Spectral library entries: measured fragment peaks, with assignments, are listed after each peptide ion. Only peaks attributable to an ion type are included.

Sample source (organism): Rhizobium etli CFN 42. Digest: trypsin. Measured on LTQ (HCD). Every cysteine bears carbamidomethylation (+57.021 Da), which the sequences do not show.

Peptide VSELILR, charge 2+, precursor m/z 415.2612
[158.093, 0.05] [y(1)-NH3]
[159.113, 0.20] [a(2)]
[169.098, 0.06] [b(2)-H2O]
[175.119, 0.30] [y(1)]
[187.108, 0.12] [b(2)]
[189.087, 0.04] [internal-SE-CO]
[199.072, 0.03] [internal-SE-H2O]
[199.181, 0.03] [internal-LI-CO]
[215.140, 0.03] [internal-EL-CO]
[217.082, 0.06] [internal-SE]
[227.176, 0.03] [internal-LI]
[243.135, 0.02] [internal-EL]
[271.177, 0.08] [y(2)-NH3]
[288.204, 0.11] [y(2)]
[298.141, 0.06] [b(3)-H2O]
[316.151, 0.02] [b(3)]
[330.167, 0.06] [internal-SEL]
[356.219, 0.02] [internal-ELI]
[384.262, 0.02] [y(3)-NH3]
[401.288, 0.17] [y(3)]
[514.372, 0.36] [y(4)]
[625.406, 0.05] [y(5)-H2O]
[643.415, 0.53] [y(5)]
[712.438, 0.08] [y(6)-H2O]
[730.447, 1.00] [y(6)]
Reliability: very likely
Not ruled out: VSEIIIR (long shot)

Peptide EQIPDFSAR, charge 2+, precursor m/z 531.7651
[158.093, 0.03] [y(1)-NH3]
[175.119, 0.20] [y(1)]
[213.088, 0.03] [internal-PD]
[240.098, 0.25] [b(2)-H2O]
[241.082, 0.05] [b(2)-NH3]
[258.109, 0.32] [b(2)]
[333.189, 0.02] [y(3)]
[346.673, 0.22] [y(6) 2+]
[353.183, 0.03] [b(3)-H2O]
[371.193, 0.03] [b(3)]
[480.258, 0.19] [y(4)]
[595.284, 0.08] [y(5)]
[692.338, 1.00] [y(6)]
[805.422, 0.18] [y(7)]
Reliability: near certain

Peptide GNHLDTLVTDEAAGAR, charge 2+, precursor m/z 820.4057
[110.072, 0.40] [imm H]
[175.119, 0.39] [y(1)]
[223.156, 0.05] [internal-HL-CO]
[251.151, 0.19] [internal-HL]
[281.136, 0.06] [a(3)]
[291.121, 0.45] [b(3)-H2O]
[292.105, 0.25] [b(3)-NH3]
[303.179, 0.05] [y(3)]
[309.131, 1.00] [b(3)]
[366.177, 0.06] [internal-HLD]
[394.221, 0.15] [a(4)]
[405.190, 0.10] [b(4)-NH3]
[422.215, 0.29] [b(4)]
[445.252, 0.06] [y(5)]
[520.219, 0.04] [b(5)-NH3]
[537.243, 0.15] [b(5)]
[574.297, 0.24] [y(6)]
[638.294, 0.06] [b(6)]
[689.323, 0.12] [y(7)]
[733.366, 0.04] [b(7)-H2O]
[751.375, 0.10] [b(7)]
[790.371, 0.45] [y(8)]
[889.438, 0.49] [y(9)]
[1002.521, 0.13] [y(10)]
[1103.565, 0.22] [y(11)]
[1218.597, 0.56] [y(12)]
[1331.675, 0.18] [y(13)]
Reliability: near certain